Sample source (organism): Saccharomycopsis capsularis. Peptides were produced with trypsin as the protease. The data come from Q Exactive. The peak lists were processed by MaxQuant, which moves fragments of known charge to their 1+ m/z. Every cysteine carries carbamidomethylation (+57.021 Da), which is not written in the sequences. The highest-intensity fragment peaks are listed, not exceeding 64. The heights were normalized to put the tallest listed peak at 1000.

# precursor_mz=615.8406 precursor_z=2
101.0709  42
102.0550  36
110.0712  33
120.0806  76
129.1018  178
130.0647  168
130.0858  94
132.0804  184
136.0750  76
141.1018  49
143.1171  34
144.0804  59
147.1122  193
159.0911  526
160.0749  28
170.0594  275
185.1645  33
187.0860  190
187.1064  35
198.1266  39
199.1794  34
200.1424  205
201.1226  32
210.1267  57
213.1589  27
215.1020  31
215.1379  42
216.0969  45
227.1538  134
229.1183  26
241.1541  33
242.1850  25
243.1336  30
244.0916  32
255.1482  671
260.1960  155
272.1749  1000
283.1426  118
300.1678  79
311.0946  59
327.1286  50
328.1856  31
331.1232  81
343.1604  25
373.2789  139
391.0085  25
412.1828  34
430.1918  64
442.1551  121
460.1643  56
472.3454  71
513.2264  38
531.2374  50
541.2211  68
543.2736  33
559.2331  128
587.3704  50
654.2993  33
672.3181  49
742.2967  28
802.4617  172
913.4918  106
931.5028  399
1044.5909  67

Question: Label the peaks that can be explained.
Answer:
147.1122 y1 +K
260.1960 y2 +L
373.2789 y3 +I
472.3454 y4 +V
587.3704 y5 +D
802.4617 y7 +SQ
931.5028 y8 +E
1044.5909 y9 +I
300.1678 b2 +WI
129.1018 y1-18
130.0858 y1-17
242.1850 y2-18
913.4918 y8-18
742.2967 b6-17
272.1749 a2
185.1645 internal-VI-28
187.1064 internal-DV-28
213.1589 internal-VI
215.1020 internal-DV
215.1379 internal-IE-28
216.0969 internal-SQ
243.1336 internal-IE
244.0916 internal-QD
328.1856 internal-DVI
331.1232 internal-SQD
343.1604 internal-QDV
430.1918 internal-SQDV
460.1643 internal-ESQD
101.0709 imm. Q
102.0550 imm. E
159.0911 imm. W

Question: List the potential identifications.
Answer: {"WIESQDVILK": "99%"}

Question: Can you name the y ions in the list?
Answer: y1, y2, y3, y4, y5, y7, y8 and y9.

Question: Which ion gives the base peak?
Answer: Peak at m/z 272.1749, assigned a2: the first 2 residues (WI), charge 1+, minus CO.